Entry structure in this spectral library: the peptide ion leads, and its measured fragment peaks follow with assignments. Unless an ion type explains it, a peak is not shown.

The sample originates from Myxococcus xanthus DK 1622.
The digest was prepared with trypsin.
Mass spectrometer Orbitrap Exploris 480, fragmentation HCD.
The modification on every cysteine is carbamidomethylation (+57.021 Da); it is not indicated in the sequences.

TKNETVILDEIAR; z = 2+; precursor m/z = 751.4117
344.194	13	b3
473.242	18	b4
488.281	19	y4
586.285	34	y5-NH3
603.310	20	y5
655.343	11	b6-H2O
716.401	33	y6
742.403	22	precursor-H2O^2
742.906	34	precursor-NH3^2
743.411	38	precursor-NH3^2 13C
829.477	60	y7
928.543	41	y8
1029.596	47	y9
1158.630	34	y10
1272.678	100	y11
Match confidence: 0.99

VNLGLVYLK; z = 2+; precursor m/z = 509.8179
260.197	19	y2
263.140	5	int VY
270.181	14	int GLV
284.197	5	int LGL
285.157	5	int NLG
309.192	2	b3-H2O
310.177	2	b3-NH3
327.203	8	b3
367.198	14	b4-NH3
376.223	5	int LVY
383.267	6	int LGLV
384.226	2	b4
398.243	3	int NLGL
423.261	34	y3
433.243	10	int GLVY
480.282	8	b5-NH3
497.311	4	b5
501.309	6	precursor-NH3^2
522.330	29	y4
579.357	2	b6-NH3
635.414	22	y5
692.435	100	y6
805.519	86	y7
902.537	21	y8-NH3
919.562	53	y8
Match confidence: 0.99

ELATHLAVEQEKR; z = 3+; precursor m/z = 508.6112
251.150	6	int HL
271.657	6	y4-H2O^2
272.147	5	y4-NH3^2
303.213	13	y2
336.176	9	y5-H2O^2
345.183	6	y5^2
359.699	4	b7-H2O^2
394.718	8	y6^2
404.222	9	y10^3
423.235	8	int LATH
427.900	13	y11^3
430.236	10	y7^2
432.257	11	y3
465.597	8	y12^3
486.777	13	y8^2
502.607	100	precursor-H2O^3
534.267	11	b5-H2O
543.294	3	y4-NH3
546.302	3	y9-H2O^2
555.307	32	y9^2
560.315	26	y4
605.832	19	y10^2
632.344	5	y11-H2O^2
641.348	61	y11^2
647.355	15	b6-H2O
671.349	6	y5-H2O
689.360	28	y5
697.898	7	y12^2
718.391	29	b7-H2O
788.431	12	y6
817.447	13	b8-H2O
841.464	5	y7-H2O
859.467	26	y7
946.503	6	b9-H2O
972.543	13	y8
Match confidence: 0.99

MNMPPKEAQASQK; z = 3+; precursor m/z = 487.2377
323.210	8	int PPK
362.203	7	y3
493.771	26	y9^2
542.294	100	y10^2
607.814	8	y11^2
615.299	6	y6-NH3
656.318	10	y12-NH3^2
664.844	6	y12^2
761.387	6	y7
986.532	17	y9
1083.570	6	y10
Match confidence: 0.99